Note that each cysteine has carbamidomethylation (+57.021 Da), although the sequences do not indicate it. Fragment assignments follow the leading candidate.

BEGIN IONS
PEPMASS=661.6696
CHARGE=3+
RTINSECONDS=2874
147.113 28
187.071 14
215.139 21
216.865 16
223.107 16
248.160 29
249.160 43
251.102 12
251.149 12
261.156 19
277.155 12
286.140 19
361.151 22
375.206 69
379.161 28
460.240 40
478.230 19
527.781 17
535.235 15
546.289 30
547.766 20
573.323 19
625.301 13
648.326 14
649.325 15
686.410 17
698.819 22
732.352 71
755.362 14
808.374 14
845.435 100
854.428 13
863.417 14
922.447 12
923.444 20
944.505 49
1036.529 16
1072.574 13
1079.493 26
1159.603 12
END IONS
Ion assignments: y(1) = 147.11, a(2) = 249.16, b(2) = 277.16, y(3) = 375.21, b(10)²⁺ = 625.30, y(11)-NH3²⁺ = 648.33, b(11)²⁺ = 698.82, b(12)²⁺ = 755.36, b(6) = 808.37
First choice: LYEQHHVVQDM[Oxidation]LVPMK (highly likely)
PTMs: oxidation on M11 | Elemental formula: C88H139N23O25S2 | Theoretical neutral mass: 1981.9754 Da | Bond coverage: 7 of 15 | From protein: Delta(24)-sterol reductase (DHCR24, A0A3Q1M7E0) | Position in protein: 377-392 | Order not fixed by the main ion series: L1-Y2, E3-H6, V7-D10, P14-M15

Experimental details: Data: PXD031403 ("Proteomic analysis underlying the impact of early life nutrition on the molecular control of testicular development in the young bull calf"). Taxon: Bos taurus. Sample details: material: testes parenchyma. Cleavage enzyme: trypsin. MS/MS on Q Exactive, fragmentation by HCD.